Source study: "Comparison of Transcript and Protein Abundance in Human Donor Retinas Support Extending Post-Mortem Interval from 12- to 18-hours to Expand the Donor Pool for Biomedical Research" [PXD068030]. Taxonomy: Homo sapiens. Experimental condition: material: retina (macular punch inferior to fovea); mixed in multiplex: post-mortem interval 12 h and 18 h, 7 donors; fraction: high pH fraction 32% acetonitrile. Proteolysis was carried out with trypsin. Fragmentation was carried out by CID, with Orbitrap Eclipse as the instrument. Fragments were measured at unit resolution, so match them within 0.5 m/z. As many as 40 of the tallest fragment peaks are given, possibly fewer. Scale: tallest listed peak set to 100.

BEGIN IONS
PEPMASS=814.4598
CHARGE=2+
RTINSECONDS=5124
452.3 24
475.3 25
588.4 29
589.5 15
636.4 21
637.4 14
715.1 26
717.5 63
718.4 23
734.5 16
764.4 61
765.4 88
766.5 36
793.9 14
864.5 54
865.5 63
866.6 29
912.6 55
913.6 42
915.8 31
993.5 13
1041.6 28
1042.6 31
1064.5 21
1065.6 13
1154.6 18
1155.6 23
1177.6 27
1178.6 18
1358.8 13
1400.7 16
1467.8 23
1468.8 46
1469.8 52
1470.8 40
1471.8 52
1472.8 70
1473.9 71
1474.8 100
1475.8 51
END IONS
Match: (+304.21)-FLALDLGGTNFR, low, 55%; alternatively anything else, low, 45%
Peak assignments:
764.4	y7
864.5	b5
452.3	b1
636.4	b3